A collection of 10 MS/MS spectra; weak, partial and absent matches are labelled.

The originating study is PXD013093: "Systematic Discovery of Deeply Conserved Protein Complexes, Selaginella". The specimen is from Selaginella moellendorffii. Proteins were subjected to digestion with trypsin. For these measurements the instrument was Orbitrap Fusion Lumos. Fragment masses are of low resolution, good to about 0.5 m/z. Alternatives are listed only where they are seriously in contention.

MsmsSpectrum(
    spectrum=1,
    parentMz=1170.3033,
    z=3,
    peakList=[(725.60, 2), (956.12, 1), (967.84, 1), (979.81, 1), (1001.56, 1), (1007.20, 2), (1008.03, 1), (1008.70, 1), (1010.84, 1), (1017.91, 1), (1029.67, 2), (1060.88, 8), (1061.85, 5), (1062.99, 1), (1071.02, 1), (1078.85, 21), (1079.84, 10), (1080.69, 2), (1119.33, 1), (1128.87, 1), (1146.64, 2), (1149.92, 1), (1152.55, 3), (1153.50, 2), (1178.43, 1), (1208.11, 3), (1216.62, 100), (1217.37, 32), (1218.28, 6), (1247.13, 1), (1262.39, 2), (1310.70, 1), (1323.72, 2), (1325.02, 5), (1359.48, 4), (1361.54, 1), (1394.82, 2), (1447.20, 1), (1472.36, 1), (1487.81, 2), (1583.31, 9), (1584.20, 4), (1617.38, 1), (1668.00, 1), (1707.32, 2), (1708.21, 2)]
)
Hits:
- VGLVAPIDVTIPPGSTGLDPSQTSFFQVLNIPTK - uncertain, 60%
- something else - uncertain, 40%
Matched peaks: 1394.82 = y(12); 1216.62 = y(23)++; 1078.85 = b(11); 1152.55 = b(24)++; 1583.31 = b(31)++; 1060.88 = b(11)-H2O; 1061.85 = b(11)-H2O iso1; 1079.84 = b(11) iso1

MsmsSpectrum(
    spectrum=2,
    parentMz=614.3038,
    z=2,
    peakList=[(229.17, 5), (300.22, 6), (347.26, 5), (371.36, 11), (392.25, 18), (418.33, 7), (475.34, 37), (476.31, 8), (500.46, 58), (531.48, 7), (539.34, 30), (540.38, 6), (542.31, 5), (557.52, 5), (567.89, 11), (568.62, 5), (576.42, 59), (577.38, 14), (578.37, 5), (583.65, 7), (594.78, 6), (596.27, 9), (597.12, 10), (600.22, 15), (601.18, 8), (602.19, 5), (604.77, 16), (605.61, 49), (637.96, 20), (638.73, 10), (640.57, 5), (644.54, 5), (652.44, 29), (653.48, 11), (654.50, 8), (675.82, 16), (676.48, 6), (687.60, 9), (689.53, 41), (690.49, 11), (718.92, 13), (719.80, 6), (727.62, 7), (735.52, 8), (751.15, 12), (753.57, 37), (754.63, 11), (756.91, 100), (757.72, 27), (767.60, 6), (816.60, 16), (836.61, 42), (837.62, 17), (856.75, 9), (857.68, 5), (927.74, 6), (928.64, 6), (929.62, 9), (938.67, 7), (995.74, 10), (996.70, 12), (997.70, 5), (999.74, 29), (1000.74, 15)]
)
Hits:
- DIYFITGQDR - secure, 99%
Formula: C55H82N14O18 | Precursor mass error: -0.1 ppm | Cleavages seen: 7 of 9 | Order not fixed by the main ion series: D1-I2, D9-R10
Matched peaks: 418.33 = y(3) +QDR; 475.34 = y(4) +G; 576.42 = y(5) +T; 689.53 = y(6) +I; 836.61 = y(7) +F; 999.74 = y(8) +Y; 500.46 = y(8)++; 229.17 = b(2) +DI; 392.25 = b(3) +Y; 539.34 = b(4) +F; 652.44 = b(5) +I; 753.57 = b(6) +T; 938.67 = b(8) +GQ; 735.52 = b(6)-H2O; 605.61 = p-H2O++; 476.31 = y(4) iso1; 540.38 = b(4) iso1; 577.38 = y(5) iso1; 653.48 = b(5) iso1; 690.49 = y(6) iso1; 754.63 = b(6) iso1; 837.62 = y(7) iso1; 1000.74 = y(8) iso1

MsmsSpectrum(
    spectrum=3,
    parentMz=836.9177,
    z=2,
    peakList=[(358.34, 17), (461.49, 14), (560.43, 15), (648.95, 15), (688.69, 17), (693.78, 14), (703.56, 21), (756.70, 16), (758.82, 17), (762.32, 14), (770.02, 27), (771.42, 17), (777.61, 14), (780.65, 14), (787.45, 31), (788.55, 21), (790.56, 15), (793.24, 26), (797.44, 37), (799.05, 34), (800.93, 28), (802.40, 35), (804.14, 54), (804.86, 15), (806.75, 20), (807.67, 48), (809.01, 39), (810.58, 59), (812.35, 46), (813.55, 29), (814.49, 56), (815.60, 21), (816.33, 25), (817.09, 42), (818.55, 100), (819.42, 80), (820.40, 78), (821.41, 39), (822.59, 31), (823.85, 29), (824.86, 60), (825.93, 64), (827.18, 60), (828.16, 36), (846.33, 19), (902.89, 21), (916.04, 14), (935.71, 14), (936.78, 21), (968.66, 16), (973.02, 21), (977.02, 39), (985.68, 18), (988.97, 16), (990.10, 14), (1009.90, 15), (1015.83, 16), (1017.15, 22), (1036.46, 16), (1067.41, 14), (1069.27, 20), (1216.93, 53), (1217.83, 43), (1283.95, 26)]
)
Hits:
- NENVSNLDVQVASQR - probable, 90%
Formula: C67H113N23O27 | Precursor mass error: +1.9 ppm | Cleavages seen: 5 of 14 | Order not fixed by the main ion series: N1-N3, V4-L7, V9-Q10, A12-R15
Matched peaks: 461.49 = y(4); 560.43 = y(5) +V; 787.45 = y(7) +VQ; 358.34 = b(3) +NEN; 771.42 = b(7)

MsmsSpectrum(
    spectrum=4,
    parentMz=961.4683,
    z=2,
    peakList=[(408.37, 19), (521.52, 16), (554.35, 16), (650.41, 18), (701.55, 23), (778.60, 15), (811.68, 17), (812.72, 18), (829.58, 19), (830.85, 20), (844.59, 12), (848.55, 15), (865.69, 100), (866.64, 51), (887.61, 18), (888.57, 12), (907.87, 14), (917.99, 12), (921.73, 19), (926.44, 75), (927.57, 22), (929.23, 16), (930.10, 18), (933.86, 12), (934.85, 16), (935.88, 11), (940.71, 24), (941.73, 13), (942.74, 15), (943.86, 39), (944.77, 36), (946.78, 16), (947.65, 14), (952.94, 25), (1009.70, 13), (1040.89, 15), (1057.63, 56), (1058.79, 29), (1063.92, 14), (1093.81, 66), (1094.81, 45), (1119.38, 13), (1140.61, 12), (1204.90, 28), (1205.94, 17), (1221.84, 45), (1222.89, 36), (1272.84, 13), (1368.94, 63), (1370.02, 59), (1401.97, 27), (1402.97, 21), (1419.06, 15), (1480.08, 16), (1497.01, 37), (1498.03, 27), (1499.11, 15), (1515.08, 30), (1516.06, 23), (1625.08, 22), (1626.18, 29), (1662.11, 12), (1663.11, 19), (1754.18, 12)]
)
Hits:
- APEGAQFQEVSQELFNK - secure, 99%
Formula: C85H128N22O29 | Precursor mass error: +0.2 ppm | Cleavages seen: 13 of 16 | Protein's organism: Selaginella moellendorffii | Order not fixed by the main ion series: G4-A5, E9-V10, N16-K17
Matched peaks: 521.52 = y(4); 778.60 = y(6) +QE; 865.69 = y(7) +S; 1093.81 = y(9) +EV; 1221.84 = y(10) +Q; 1368.94 = y(11) +F; 1497.01 = y(12) +Q; 1625.08 = y(14) +GA; 1754.18 = y(15) +E; 926.44 = y(16)++ +P; 554.35 = b(6); 701.55 = b(7) +F; 829.58 = b(8) +Q; 1057.63 = b(10) +EV; 1272.84 = b(12) +SQ; 1401.97 = b(13) +E; 1515.08 = b(14) +L; 1662.11 = b(15) +F; 848.55 = y(7)-NH3; 946.78 = y(8)-H2O; 811.68 = b(8)-H2O; 940.71 = b(9)-H2O; 408.37 = y(3) or b(5)-H2O; 952.94 = p-H2O++; 866.64 = y(7) iso1; 941.73 = b(9)-H2O iso1; 1058.79 = b(10) iso1; 1094.81 = y(9) iso1; 1222.89 = y(10) iso1; 1370.02 = y(11) iso1; 1402.97 = b(13) iso1; 1498.03 = y(12) iso1; 1516.06 = b(14) iso1

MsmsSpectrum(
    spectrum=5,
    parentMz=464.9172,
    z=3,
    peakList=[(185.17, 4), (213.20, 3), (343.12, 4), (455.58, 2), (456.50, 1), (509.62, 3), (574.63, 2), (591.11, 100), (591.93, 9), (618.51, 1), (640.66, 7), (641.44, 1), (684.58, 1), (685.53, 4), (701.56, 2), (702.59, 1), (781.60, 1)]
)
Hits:
- LVYVNDKGEEVK - probable, 90%
Formula: C62H101N15O21 | Precursor mass error: +0.1 ppm | Cleavages seen: 2 of 11 | Order not fixed by the main ion series: Y3-K12
Matched peaks: 591.11 = y(10)++; 640.66 = y(11)++ +V; 213.20 = b(2) +LV; 185.17 = a(2)

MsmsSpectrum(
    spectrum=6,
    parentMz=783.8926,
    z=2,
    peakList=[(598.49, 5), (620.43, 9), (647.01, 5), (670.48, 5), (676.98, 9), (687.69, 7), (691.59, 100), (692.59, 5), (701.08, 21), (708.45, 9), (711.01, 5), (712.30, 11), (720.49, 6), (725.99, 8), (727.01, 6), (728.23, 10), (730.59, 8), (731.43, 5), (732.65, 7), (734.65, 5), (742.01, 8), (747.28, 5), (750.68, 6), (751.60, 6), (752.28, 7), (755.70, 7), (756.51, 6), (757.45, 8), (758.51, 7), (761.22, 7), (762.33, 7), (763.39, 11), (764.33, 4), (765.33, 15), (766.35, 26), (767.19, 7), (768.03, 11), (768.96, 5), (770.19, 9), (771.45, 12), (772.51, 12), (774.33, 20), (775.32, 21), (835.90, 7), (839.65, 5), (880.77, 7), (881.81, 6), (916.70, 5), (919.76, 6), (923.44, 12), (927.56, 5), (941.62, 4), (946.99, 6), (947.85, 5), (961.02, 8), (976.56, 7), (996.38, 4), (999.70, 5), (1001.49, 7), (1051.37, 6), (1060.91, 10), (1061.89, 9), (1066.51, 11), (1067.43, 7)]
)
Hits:
- GQPGM(ox)SIFIAYNPR - uncertain, 45%
- something else - uncertain, 55%
Matched peaks: 620.43 = y(5); 691.59 = y(12)++; 976.56 = y(8)-NH3; 1001.49 = b(10)-NH3

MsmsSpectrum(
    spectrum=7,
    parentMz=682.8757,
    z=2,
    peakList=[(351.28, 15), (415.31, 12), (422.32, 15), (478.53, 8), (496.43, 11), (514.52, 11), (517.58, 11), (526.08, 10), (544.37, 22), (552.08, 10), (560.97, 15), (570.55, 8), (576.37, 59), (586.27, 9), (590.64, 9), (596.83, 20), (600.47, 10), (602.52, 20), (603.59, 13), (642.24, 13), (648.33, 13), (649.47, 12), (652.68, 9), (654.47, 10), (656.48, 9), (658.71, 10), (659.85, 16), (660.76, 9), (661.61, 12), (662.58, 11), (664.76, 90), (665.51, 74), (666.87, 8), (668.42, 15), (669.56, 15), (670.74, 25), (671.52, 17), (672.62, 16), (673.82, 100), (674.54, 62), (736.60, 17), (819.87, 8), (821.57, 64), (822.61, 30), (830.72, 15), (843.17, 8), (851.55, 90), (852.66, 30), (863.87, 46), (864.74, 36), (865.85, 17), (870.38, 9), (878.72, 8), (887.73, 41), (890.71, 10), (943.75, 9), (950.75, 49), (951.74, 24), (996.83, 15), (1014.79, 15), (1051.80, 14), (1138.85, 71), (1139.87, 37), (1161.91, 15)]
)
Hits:
- LLSTVDSNIAFGK - secure, 99%
Formula: C61H101N15O20 | Precursor mass error: +1.5 ppm | Cleavages seen: 9 of 12 | Order not fixed by the main ion series: S7-N8, G12-K13
Matched peaks: 351.28 = y(3) +FGK; 422.32 = y(4) +A; 736.60 = y(7) +SNI; 851.55 = y(8) +D; 950.75 = y(9) +V; 1051.80 = y(10) +T; 1138.85 = y(11) +S; 415.31 = b(4); 514.52 = b(5) +V; 830.72 = b(8) +DSN; 943.75 = b(9) +I; 1014.79 = b(10) +A; 1161.91 = b(11) +F; 496.43 = b(5)-H2O; 517.58 = y(5)-H2O or y(10)-H2O++; 673.82 = p-H2O++; 852.66 = y(8) iso1; 951.74 = y(9) iso1; 1139.87 = y(11) iso1

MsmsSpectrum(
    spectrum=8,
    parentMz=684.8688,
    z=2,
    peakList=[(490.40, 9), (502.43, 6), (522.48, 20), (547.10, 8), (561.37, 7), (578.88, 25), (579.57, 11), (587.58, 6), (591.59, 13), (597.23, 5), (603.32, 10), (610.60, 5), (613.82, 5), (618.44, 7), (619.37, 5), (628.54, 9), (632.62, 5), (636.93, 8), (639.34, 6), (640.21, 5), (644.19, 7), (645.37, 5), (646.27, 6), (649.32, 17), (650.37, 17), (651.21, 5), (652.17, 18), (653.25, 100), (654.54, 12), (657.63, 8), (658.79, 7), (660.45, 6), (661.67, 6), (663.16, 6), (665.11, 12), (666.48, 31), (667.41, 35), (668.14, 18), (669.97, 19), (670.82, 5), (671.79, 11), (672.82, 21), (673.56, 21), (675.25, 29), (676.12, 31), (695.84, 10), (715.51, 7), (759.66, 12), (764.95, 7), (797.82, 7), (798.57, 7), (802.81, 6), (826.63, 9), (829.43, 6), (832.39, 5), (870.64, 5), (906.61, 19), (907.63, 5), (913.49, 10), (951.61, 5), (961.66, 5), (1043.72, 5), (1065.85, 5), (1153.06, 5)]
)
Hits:
- LVLHM(ox)AGEVVER - secure, 99%
Formula: C59H101N17O18S | Precursor mass error: -0.1 ppm | Cleavages seen: 5 of 11 | Protein's organism: Selaginella moellendorffii | Order not fixed by the main ion series: M5-E8, V9-R12
Matched peaks: 502.43 = y(4); 906.61 = y(8); 522.48 = y(9)++ +H; 578.88 = y(10)++ +L; 628.54 = y(11)++ +V; 676.12 = p-H2O++; 907.63 = y(8) iso1

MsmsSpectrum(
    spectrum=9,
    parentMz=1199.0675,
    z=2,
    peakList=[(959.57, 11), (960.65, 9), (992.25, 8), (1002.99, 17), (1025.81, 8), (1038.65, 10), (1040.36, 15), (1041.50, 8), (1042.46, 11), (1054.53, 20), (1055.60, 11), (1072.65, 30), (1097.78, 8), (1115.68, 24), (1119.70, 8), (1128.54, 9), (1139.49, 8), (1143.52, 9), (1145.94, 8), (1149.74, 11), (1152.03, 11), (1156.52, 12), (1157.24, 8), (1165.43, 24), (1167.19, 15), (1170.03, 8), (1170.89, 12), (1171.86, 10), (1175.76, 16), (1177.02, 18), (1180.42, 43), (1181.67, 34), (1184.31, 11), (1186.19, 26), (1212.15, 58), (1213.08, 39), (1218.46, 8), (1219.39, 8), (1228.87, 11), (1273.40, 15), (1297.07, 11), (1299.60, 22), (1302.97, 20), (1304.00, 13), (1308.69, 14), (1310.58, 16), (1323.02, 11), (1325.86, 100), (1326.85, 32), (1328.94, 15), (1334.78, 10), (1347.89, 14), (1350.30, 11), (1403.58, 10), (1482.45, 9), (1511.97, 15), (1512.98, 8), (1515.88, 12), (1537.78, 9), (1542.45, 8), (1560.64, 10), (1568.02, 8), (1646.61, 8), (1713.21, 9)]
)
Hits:
- FFVGSFSNWPIGVESYEFER - probable, 90%
Formula: C115H153N25O32 | Precursor mass error: +3.8 ppm | Cleavages seen: 6 of 19 | Protein's organism: Selaginella moellendorffii | Order not fixed by the main ion series: F1-N8, G12-V13, S15-R20
Matched peaks: 959.57 = y(7); 1115.68 = y(9) +GV; 1228.87 = y(10) +I; 1325.86 = y(11) +P; 1511.97 = y(12) +W; 1072.65 = b(9); 1568.02 = b(14); 1097.78 = y(9)-H2O; 1054.53 = b(9)-H2O; 1326.85 = y(11) iso1; 1512.98 = y(12) iso1

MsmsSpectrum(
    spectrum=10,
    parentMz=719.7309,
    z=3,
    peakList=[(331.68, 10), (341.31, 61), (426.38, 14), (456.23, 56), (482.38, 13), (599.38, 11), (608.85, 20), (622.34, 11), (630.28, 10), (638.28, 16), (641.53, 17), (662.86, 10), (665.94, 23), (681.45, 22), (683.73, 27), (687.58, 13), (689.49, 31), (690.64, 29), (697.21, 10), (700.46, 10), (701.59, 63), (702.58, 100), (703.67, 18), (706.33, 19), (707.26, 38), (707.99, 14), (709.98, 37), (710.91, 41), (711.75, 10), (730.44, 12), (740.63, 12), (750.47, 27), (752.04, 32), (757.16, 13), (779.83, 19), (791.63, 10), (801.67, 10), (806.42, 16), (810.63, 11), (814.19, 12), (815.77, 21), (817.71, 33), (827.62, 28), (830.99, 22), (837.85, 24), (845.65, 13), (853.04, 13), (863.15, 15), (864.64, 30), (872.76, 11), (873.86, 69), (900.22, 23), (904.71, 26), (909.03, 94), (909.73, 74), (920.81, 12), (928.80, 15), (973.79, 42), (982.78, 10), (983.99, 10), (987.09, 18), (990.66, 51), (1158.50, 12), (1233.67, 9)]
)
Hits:
- ETAYEVLLASVGATAGLVAPPK - probable, 90%
Formula: C98H161N23O31 | Precursor mass error: -0.9 ppm | Cleavages seen: 7 of 21 | Order not fixed by the main ion series: E1-A3, Y4-L7, L8-A9, S10-G12, A13-A15, G16-V18, P20-K22
Matched peaks: 341.31 = y(3) +PPK; 681.45 = y(7); 928.80 = y(19)++; 806.42 = b(7); 990.66 = b(9) +LA; 1233.67 = b(12) +SVG; 873.86 = b(18)++; 909.03 = b(19)++ +A; 864.64 = b(18)-H2O++; 900.22 = b(19)-H2O++